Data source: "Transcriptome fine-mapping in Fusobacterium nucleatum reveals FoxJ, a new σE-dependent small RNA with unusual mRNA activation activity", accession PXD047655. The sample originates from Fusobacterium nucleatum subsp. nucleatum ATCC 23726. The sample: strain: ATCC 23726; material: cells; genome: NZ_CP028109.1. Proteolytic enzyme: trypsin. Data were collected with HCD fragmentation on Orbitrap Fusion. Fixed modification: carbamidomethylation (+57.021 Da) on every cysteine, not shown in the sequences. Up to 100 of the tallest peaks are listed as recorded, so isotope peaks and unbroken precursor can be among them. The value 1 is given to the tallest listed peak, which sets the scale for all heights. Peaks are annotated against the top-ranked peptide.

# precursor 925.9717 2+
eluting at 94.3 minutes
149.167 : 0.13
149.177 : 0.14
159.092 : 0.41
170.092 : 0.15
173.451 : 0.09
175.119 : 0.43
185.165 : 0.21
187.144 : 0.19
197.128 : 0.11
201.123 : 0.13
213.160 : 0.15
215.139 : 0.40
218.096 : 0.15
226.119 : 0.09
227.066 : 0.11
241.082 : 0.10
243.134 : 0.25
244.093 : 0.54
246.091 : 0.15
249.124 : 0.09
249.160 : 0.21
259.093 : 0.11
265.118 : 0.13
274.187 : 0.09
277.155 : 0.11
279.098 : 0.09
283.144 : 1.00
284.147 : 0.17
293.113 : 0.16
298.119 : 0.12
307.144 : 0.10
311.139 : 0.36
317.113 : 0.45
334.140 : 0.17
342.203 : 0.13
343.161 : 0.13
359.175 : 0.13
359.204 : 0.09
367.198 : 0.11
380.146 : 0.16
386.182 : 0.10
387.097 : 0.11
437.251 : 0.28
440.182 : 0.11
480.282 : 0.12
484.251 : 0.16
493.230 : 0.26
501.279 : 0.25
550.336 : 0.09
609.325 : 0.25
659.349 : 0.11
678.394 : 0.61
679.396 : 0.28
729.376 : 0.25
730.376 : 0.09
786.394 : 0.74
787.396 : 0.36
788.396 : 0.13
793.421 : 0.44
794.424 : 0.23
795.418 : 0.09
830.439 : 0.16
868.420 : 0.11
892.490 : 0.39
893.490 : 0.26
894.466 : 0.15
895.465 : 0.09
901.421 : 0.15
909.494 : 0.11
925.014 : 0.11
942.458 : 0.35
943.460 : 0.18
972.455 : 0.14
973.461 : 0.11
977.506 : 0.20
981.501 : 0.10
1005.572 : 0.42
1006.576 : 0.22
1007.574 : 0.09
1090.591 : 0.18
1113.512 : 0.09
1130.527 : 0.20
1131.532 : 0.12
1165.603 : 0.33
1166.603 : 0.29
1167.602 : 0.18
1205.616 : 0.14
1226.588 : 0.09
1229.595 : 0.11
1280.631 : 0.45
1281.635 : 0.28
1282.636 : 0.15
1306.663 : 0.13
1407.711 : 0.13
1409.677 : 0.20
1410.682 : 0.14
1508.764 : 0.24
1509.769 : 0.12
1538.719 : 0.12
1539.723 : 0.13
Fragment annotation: 175.119 = y1; 359.204 = y3; 830.439 = y7; 977.506 = y8; 1090.591 = y9; 1205.616 = y10; 1306.663 = y11; 1407.711 = y12; 1508.764 = y13; 244.093 = b2; 343.161 = b3; 227.066 = b2-NH3; 1509.769 = y13 iso1
Plausible peptides:
#1 DQVTTTDLFTLQESPR 90%
PTMs: none
Precursor mass error: +12.5 ppm
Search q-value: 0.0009
Source protein: Ethanolamine utilization protein EutQ (eutQ, D5RF27)
Position in protein: 57-72
Taxon: Fusobacterium nucleatum
Precursor neutral mass: 1849.929 Da